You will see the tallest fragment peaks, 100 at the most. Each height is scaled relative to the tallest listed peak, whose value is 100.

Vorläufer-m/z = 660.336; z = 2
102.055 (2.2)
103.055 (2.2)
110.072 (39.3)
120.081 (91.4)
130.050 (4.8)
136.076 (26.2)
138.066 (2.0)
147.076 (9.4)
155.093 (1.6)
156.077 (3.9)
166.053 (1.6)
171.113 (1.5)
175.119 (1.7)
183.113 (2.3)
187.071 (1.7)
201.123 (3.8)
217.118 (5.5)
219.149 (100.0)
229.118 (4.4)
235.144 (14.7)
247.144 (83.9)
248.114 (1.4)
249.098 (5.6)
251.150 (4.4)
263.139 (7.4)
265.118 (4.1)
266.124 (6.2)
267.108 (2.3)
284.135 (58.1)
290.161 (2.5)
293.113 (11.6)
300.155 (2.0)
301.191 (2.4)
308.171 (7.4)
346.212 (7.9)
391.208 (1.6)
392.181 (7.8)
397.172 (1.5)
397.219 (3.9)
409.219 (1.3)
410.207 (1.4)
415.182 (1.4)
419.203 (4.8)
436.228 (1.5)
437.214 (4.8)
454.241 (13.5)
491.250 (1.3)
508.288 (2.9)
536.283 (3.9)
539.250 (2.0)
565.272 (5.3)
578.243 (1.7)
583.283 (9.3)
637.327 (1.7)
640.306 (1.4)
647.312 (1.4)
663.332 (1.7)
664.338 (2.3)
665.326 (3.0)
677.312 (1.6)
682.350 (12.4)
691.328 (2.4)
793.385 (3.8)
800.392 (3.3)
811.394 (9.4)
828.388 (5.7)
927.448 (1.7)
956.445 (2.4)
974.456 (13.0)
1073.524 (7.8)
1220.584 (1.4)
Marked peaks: 102.055 -> imm. E, 110.072 -> imm. H, 120.081 -> imm. F, 130.050 -> y1-NH3, 136.076 -> imm. Y, 147.076 -> y1, 171.113 -> int GL, 187.071 -> int EG, 201.123 -> int EV-CO, 219.149 -> a2, 229.118 -> int EV, 235.144 -> int VY-CO, 247.144 -> b2, 251.150 -> int LH, 263.139 -> int VY, 265.118 -> int YE-CO, 266.124 -> y2-H2O, 267.108 -> y2-NH3, 284.135 -> y2, 293.113 -> int YE, 300.155 -> int EGL, 308.171 -> int GLH, 346.212 -> b3, 392.181 -> int VYE, 397.219 -> y3, 410.207 -> int FVY, 415.182 -> int EVEG, 436.228 -> y4-H2O, 437.214 -> y4-NH3, 454.241 -> y4, 491.250 -> int VYEV, 539.250 -> int FVYE, 565.272 -> y5-H2O, 583.283 -> y5, 664.338 -> y6-H2O, 665.326 -> y6-NH3, 682.350 -> y6, 793.385 -> y7-H2O, 811.394 -> y7, 956.445 -> y8-H2O, 974.456 -> y8, 1073.524 -> y9, 1220.584 -> y10
ID: VFVYEVEGLHQ
Posterior probability: 0.99
Modifications: none; Theoretical neutral mass: 1318.6558 Da; Matched intensity: 89%; Bonds covered: 10 of 10; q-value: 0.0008; Species: Synechococcus elongatus; Specificity: one end was not made by the enzyme; Residues the ladder does not order: none

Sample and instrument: The analysed material came from Synechococcus elongatus PCC 7942 = FACHB-805. Sample details: strain: PCC 7942; material: isolated thylakoid membranes; genotype: wild type; medium: BG11; treatment: growth light (40 µmol photons m-2 s-1); time: 14 days. Enzyme used for proteolysis: trypsin. Tandem mass spectra were obtained on Q Exactive.